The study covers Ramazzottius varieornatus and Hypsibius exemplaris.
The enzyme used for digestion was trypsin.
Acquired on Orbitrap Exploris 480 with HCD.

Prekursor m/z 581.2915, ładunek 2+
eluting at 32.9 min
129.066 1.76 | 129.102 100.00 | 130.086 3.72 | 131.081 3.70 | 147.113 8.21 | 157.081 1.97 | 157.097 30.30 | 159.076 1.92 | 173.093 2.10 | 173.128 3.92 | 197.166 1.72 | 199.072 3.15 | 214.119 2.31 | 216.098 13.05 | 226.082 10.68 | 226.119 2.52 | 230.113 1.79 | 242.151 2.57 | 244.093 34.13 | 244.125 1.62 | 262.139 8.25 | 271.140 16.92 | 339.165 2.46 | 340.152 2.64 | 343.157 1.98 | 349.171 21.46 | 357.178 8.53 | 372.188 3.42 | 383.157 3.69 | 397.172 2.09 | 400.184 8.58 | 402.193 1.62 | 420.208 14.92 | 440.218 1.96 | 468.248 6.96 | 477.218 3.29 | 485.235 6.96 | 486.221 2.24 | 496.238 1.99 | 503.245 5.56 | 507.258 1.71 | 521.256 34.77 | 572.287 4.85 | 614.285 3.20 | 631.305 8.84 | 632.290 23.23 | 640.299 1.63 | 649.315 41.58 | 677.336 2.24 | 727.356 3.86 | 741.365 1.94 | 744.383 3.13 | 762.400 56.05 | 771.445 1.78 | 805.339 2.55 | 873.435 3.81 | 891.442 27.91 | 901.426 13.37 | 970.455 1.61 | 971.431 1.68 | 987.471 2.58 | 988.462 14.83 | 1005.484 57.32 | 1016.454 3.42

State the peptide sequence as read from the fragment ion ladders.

The precursor sits at m/z 581.2915 with charge 2+, so the neutral mass is 1160.568 Da.

y ions: C-terminus first, starting mass water plus a proton (19.018):
y1 147.113: +128.095 = K
y2 262.139: +115.026 = D
y3 349.171: +87.032 = S
y4 420.208: +71.037 = A
y5 521.256: +101.048 = T
y6 649.315: +128.059 = Q
y7 762.400: +113.085 = L/I
y8 891.442: +129.042 = E
y9 1005.484: +114.042 = N
Last y ion to whole peptide (MH+): 156.09 = a gap that fits R, or G + V (order open)

The b series is read from the N-terminus and starts from a proton (1.007):
b 157.097: +156.090 = a gap that fits R, or G + V (order open)
b 271.140: +114.043 = N
b 400.184: +129.044 = E

Partial sequence: [gap 156.090]NELQTASDK. Read L as L or I.

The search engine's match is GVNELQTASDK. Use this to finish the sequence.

GV accounts for the 156.090 gap (calc. 156.090).
Whole peptide: calculated 1160.567 Da, measured 1160.568.

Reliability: very strong
Annotation:
y(1): 147.113
y(2): 262.139
y(3): 349.171
y(4): 420.208
y(5): 521.256
y(6): 649.315
y(7): 762.400
y(8): 891.442
y(9): 1005.484
y(9)^2+: 503.245
b(2): 157.097
b(3): 271.140
b(4): 400.184
y(1)-17: 130.086
y(4)-18: 402.193
y(6)-18: 631.305
y(6)-17: 632.290
y(7)-18: 744.383
y(8)-18: 873.435
y(9)-18: 987.471
y(9)-17: 988.462
b(4)-17: 383.157
b(5)-17: 496.238
a(2): 129.102
a(4): 372.188
p-18^2+: 572.287
internal-AS-28: 131.081
internal-AS: 159.076
internal-TA: 173.093
internal-VN: 214.119
internal-NE-28: 216.098
internal-NE-18: 226.082
internal-QT: 230.113
internal-LQ: 242.151
internal-NE: 244.093
internal-NEL-18: 339.165
internal-NEL: 357.178
internal-NELQ: 485.235